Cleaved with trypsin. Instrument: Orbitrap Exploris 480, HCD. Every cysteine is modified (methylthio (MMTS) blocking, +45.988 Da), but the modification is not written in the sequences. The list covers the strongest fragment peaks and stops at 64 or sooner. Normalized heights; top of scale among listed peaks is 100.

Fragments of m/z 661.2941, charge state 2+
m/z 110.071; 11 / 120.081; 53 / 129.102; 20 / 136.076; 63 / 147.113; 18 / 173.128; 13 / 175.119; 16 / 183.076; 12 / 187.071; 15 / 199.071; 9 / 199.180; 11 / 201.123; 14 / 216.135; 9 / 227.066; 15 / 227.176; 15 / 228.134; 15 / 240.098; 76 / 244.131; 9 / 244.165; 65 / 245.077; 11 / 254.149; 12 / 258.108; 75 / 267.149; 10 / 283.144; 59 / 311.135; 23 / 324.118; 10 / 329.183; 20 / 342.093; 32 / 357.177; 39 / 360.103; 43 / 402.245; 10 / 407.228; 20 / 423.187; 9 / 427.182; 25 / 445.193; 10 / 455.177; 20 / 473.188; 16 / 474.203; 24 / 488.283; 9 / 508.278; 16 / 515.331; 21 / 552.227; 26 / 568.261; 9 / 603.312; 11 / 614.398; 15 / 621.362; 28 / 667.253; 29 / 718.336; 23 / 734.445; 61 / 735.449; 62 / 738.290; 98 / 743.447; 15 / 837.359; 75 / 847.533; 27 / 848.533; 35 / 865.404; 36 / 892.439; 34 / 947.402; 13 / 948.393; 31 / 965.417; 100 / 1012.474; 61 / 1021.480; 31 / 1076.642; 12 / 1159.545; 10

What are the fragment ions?
y1 175.119, y2 324.118, y3 423.187, y4 552.227, y5 667.253, y6 738.290, y7 837.359, y8 965.417, b3 258.108, b4 357.177, y8-H2O 947.402, y8-NH3 948.393, y8-H2O 2+ 474.203, b2-H2O 183.076, b3-H2O 240.098, a4 329.183, int SGV 244.131

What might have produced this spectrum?
  [Acetyl]-ASGVQVADEVCR (prob. 90%)
Another precursor seems to contribute: EGIECEVINLR/2 at m/z 660.82, with b2 187.071, y3 402.245, y4 515.331, y5 614.398, y7 892.439, y8 1021.480